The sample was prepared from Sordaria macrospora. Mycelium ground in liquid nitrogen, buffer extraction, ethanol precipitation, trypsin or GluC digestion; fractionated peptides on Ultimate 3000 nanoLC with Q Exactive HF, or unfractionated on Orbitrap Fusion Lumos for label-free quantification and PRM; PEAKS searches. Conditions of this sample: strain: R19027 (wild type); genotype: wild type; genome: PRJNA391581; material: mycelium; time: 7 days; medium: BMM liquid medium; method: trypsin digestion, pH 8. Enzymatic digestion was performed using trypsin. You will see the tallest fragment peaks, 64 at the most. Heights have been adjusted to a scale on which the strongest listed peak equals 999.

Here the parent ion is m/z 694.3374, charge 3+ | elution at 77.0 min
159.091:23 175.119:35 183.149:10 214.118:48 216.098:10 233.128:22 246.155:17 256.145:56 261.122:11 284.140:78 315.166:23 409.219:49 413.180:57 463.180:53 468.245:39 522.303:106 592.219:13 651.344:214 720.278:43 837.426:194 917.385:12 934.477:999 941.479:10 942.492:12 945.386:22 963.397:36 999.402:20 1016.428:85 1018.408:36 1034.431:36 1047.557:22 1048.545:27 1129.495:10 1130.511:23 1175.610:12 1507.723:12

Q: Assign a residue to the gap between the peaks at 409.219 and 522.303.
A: The distance between the peaks is 113.084, which fits the residue mass of leucine or isoleucine (L/I), 113.084.

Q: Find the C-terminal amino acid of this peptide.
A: R (arginine).

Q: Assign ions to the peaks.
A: W immonium at 159.091; y1 at 175.119; b2 at 214.118; NT internal at 216.098; PY-CO internal at 233.128; y2 at 246.155; PW-CO internal at 256.145; PY internal at 261.122; PW internal at 284.140; b3 at 315.166; y3 at 409.219; PWE internal at 413.180; PYSD internal at 463.180; y4 at 522.303; y5 at 651.344; y6 at 837.426; y7 at 934.477; b9-H2O at 945.386; b9 at 963.397; b10-H2O at 1016.428; y8 at 1047.557; y10 at 1175.610

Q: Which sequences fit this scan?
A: VNTPYSDEGALPWELYAR (confidence 99%)

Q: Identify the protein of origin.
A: K Homology domain-containing protein (SMACR_06322, A0A8S9A2Y0), residues 500 to 517.

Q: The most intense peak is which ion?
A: For m/z 934.477, the assignment is y7: the last 7 residues (PWELYAR), charge 1+.

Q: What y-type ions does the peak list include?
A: y1, y2, y3, y4, y5, y6, y7, y8 and y10.